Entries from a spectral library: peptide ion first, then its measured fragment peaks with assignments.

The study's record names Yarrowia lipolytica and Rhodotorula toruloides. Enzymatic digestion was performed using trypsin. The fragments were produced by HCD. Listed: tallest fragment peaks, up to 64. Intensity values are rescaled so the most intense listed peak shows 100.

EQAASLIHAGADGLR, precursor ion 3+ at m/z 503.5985
626.3433 = 100% (y13^2)
555.3068 = 79% (y11^2)
590.8253 = 63% (y12^2)
240.0975 = 54% (b2-H2O)
398.7065 = 53% (y8^2)
659.3465 = 42% (y7)
796.4048 = 41% (y8)
311.1348 = 40% (b3-H2O)
690.3920 = 30%
588.3096 = 29% (y6)
455.2490 = 27% (y9^2)
129.0654 = 23% (internal AG)
511.7909 = 22% (y10^2)
345.2243 = 20% (y3)
805.4188 = 15%
212.1026 = 14%
892.4493 = 12%
681.8598 = 11% (y14-NH3^2)
494.2733 = 11%
593.3398 = 11%
909.4890 = 10% (y9)
345.7003 = 10%
454.5807 = 9%
294.1084 = 8%
460.2501 = 7% (y4)
110.0709 = 7% (immonium H)
522.3035 = 7%
258.1082 = 7% (b2)
201.1231 = 7%
173.1279 = 7%
662.3257 = 7%
617.3376 = 6% (y13-H2O^2)
697.8441 = 6%
395.2035 = 6%
581.8192 = 6% (y12-H2O^2)
325.1867 = 6%
223.0711 = 5%
343.1974 = 5% (internal AASL)
254.1498 = 5%
403.2132 = 5%
230.1131 = 5% (a2)
241.0818 = 5% (b2-NH3)
316.1498 = 5%
382.1717 = 5% (b4-H2O)
298.1391 = 4%
664.3778 = 4%
546.3015 = 4% (y11-H2O^2)
175.1185 = 4% (y1)
251.1501 = 4% (internal IH)
195.0760 = 4%
451.2662 = 4% (internal SLIH)
485.9156 = 4%
147.0758 = 3%
531.2902 = 3% (y5)
283.1404 = 3%
907.4590 = 3%
434.1665 = 3%
209.1031 = 3% (internal HA)
452.1824 = 3%
337.1511 = 3%
697.3441 = 3%
661.8248 = 3%
451.1920 = 3%
491.5911 = 2%
Estimated confidence: almost certain

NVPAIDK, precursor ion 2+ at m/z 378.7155
186.1225 = 100% (a2)
543.3126 = 79% (y5)
169.0959 = 41% (internal PA)
272.1592 = 25% (y5^2)
141.1010 = 23% (internal PA-CO)
262.1386 = 23% (y2)
397.2071 = 20% (internal PAID)
446.2597 = 19% (y4)
375.2225 = 16% (y3)
127.0856 = 11%
214.1173 = 10% (b2)
282.1802 = 9% (internal PAI)
318.8911 = 9%
147.1116 = 7% (y1)
129.1012 = 6% (y1-H2O)
415.2178 = 4%
320.9069 = 3%
525.3015 = 3% (y5-H2O)
249.1225 = 3%
652.3646 = 3%
244.1282 = 3% (y2-H2O)
130.0853 = 3% (y1-NH3)
175.1180 = 2%
300.9085 = 2%
226.1171 = 2%
302.8980 = 2%
186.1413 = 1%
178.3233 = 1%
316.9402 = 1%
157.1324 = 1%
262.1096 = 1%
361.6826 = 1%
152.0693 = 1%
357.2141 = 1% (y3-H2O)
Estimated confidence: almost certain

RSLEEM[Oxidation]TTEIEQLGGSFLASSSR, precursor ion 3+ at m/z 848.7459
968.4785 = 100% (y10)
1093.4841 = 43% (b9)
911.4582 = 30% (y9)
1081.5610 = 24% (y11)
1206.5703 = 23% (b10)
1335.6079 = 22% (b11)
910.4075 = 21%
538.2413 = 21% (b9-H2O^2)
178.3174 = 16%
854.4407 = 14% (y8)
507.2514 = 13% (y5)
668.3058 = 13% (b11^2)
732.3362 = 12% (b12^2)
1338.6675 = 12% (y13)
620.3420 = 12% (y6)
767.4084 = 12% (y7)
788.8851 = 11% (b13^2)
1209.6218 = 11% (y12)
436.2131 = 11% (y4)
1463.6840 = 11% (b12)
603.7875 = 10% (b10^2)
473.7199 = 10% (b8-H2O^2)
1009.4699 = 8%
964.4427 = 8% (b8)
349.1830 = 6% (y3)
1195.5453 = 6%
1221.6394 = 5%
762.3520 = 5% (b6)
258.1104 = 5% (internal EQ)
589.2228 = 5%
529.2401 = 5%
240.0973 = 5% (internal EQ-H2O)
865.3409 = 5%
1029.4846 = 5% (b9-CH4SO)
659.2946 = 5% (b11-H2O^2)
371.1911 = 5% (internal IEQ)
305.7125 = 5%
613.3411 = 5%
573.5867 = 5%
1070.7830 = 5%
330.8566 = 4%
258.1421 = 4%
205.6897 = 4%
172.9968 = 4%
193.8333 = 4%
136.0751 = 3%
126.7486 = 3%
Estimated confidence: almost certain

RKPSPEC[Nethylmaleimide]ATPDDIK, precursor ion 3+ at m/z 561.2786
711.8187 = 100% (b12^2)
587.3036 = 86% (y5)
260.1966 = 77% (y2)
555.2752 = 59% (parent-H2O^3)
987.4424 = 55% (y8)
328.1138 = 45% (internal PDD)
548.2664 = 44% (b9^2)
688.3509 = 40% (y6)
348.1951 = 39% (b6^2)
759.3858 = 37% (y7)
462.2239 = 35% (b7^2)
147.1122 = 33% (y1)
497.7422 = 33% (b8^2)
451.2774 = 32% (b4-H2O)
1095.5206 = 30% (b9)
702.8135 = 27% (b12-H2O^2)
539.2617 = 24% (b9-H2O^2)
695.3824 = 22% (b6)
607.2738 = 20% (y10^2)
129.1018 = 19% (y1-H2O)
1116.4823 = 16% (y9)
483.7447 = 16%
994.4747 = 16% (b8)
339.1898 = 15% (b6-H2O^2)
375.2240 = 14% (y3)
227.1021 = 14% (internal PE)
130.0857 = 14% (y1-NH3)
534.2690 = 13%
654.3068 = 13% (b11^2)
768.3672 = 12% (b13^2)
334.1980 = 12%
274.6685 = 12% (b5-H2O^2)
469.2880 = 11% (b4)
429.1613 = 11% (internal TPDD)
283.6742 = 10% (b5^2)
453.2177 = 10% (b7-H2O^2)
1077.5127 = 9% (b9-H2O)
201.0685 = 8%
294.1549 = 8% (y5^2)
269.6764 = 8%
441.1978 = 8% (internal PDDI)
413.2035 = 8%
448.2259 = 8%
966.4794 = 8% (a8)
1422.6248 = 7% (b12)
285.2029 = 7% (b2)
199.1073 = 7% (internal TP)
1067.5164 = 6%
488.7370 = 6% (b8-H2O^2)
272.1058 = 6%
242.1859 = 6% (y2-H2O)
490.2462 = 6% (y4)
494.2274 = 5% (y8^2)
1051.4946 = 5%
344.6804 = 5% (y6^2)
764.4006 = 5%
185.0918 = 5% (internal PS)
551.7782 = 5%
512.7475 = 5%
525.7576 = 5%
455.1590 = 5% (internal PEC[Nethylmaleimide])
580.3164 = 5%
1098.4784 = 5% (y9-H2O)
969.4365 = 4% (y8-H2O)
Estimated confidence: almost certain

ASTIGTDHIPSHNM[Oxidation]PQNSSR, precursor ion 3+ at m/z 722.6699
897.4033 = 100% (y16^2)
688.3353 = 47% (y6)
635.7830 = 46% (y11^2)
701.3375 = 45% (parent-CH4SO^3)
1270.5597 = 43% (y11)
242.1120 = 42% (b3-H2O)
669.9808 = 40% (y18^3)
716.6661 = 40% (parent-H2O^3)
865.4018 = 34% (y16-CH4SO^2)
953.9432 = 33% (y17^2)
636.2957 = 29% (y17^3)
663.9764 = 26%
698.9934 = 22% (y19^3)
1206.5613 = 22% (y11-CH4SO)
760.8544 = 21% (y13^2)
524.2480 = 20%
705.3563 = 19%
598.6057 = 18%
739.8359 = 18% (b14^2)
818.3735 = 18% (y14^2)
868.8943 = 15% (y15^2)
888.3971 = 14% (y16-H2O^2)
666.3206 = 13% (b13^2)
1004.4721 = 13% (y18^2)
710.6632 = 12%
949.4139 = 12% (y8)
224.1014 = 12%
692.3262 = 12% (y12^2)
896.4435 = 11% (b9)
595.2969 = 11%
695.3309 = 11%
835.3734 = 10% (y7)
972.4583 = 10%
783.3635 = 9% (b8)
355.1976 = 9% (b4-H2O)
716.9910 = 9% (parent-NH3^3)
885.4142 = 9% (y8-CH4SO)
178.3131 = 8%
543.7408 = 8% (y9^2)
225.1699 = 8%
921.9343 = 8%
187.1433 = 8%
677.6614 = 8%
1217.5928 = 7% (b12)
603.7820 = 7% (y11-CH4SO^2)
1080.5367 = 7% (b11)
704.9974 = 6%
648.6476 = 6%
496.2443 = 6%
411.1588 = 6%
327.2018 = 6%
260.1222 = 6% (b3)
345.2117 = 6%
475.2121 = 6% (y8^2)
642.6474 = 5%
728.8550 = 5% (y13-CH4SO^2)
159.0751 = 5% (b2)
856.3920 = 5%
110.0706 = 5% (immonium H)
306.5751 = 5%
178.3284 = 5%
696.3120 = 5%
138.2090 = 4%
184.2799 = 4%
Estimated confidence: almost certain